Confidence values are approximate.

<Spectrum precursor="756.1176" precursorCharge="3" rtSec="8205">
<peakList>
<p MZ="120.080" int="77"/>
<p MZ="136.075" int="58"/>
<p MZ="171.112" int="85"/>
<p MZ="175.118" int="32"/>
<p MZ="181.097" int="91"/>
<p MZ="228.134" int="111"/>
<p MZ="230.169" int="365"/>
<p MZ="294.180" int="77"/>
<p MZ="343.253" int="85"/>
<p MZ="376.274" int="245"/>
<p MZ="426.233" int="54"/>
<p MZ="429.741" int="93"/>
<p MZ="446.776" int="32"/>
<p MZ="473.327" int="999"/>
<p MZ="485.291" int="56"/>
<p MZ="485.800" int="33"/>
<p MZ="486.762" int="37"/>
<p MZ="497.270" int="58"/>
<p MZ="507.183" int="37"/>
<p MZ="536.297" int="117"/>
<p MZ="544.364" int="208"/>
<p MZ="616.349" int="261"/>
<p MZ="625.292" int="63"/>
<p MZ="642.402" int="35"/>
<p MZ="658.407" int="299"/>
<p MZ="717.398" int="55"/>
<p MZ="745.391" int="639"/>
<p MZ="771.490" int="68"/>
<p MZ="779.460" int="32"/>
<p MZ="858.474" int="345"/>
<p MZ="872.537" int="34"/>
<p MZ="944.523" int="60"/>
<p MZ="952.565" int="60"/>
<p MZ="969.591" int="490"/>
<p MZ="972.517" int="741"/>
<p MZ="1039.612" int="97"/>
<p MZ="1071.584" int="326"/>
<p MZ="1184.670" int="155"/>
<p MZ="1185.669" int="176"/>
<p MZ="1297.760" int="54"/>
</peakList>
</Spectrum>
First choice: (+229.16)-LSADELNVLLPTLNAPK(+229.16) [99%]
PTMs: a TMT 6/10/11-plex tag on the N-terminus and a TMT 6/10/11-plex tag on K17; Elemental formula: C97[13C]8H178N22[15N]2O30; Mass error: -1.8 ppm; Intensity explained: 85%; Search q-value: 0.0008
Identified fragments: 228.134 = internal-LN; 230.169 = tag ion; 343.253 = b1; 376.274 = y1; 426.233 = internal-PTLN; 473.327 = y2; 497.270 = internal-PTLNA; 544.364 = y3; 616.349 = b4; 658.407 = y4; 717.398 = a5; 745.391 = b5; 771.490 = y5; 858.474 = b6; 872.537 = y6; 944.523 = a7; 952.565 = y7-NH3; 969.591 = y7; 972.517 = b7; 1071.584 = b8; 1184.670 = b9; 1185.669 = b9 isotope; 1297.760 = b10

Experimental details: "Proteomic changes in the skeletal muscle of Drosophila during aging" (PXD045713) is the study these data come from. Source species: Drosophila melanogaster. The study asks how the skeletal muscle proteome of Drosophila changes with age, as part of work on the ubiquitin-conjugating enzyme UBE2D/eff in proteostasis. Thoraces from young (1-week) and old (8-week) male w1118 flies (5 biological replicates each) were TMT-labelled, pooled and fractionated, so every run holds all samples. Sample conditions: run type: fraction series; strain: w1118; material: thorax (skeletal muscle), male; mixed conditions: age 1 week and 8 weeks; fraction: 3. The proteins underwent trypsin digestion. Acquisition details: instrument Orbitrap Fusion, fragmentation HCD.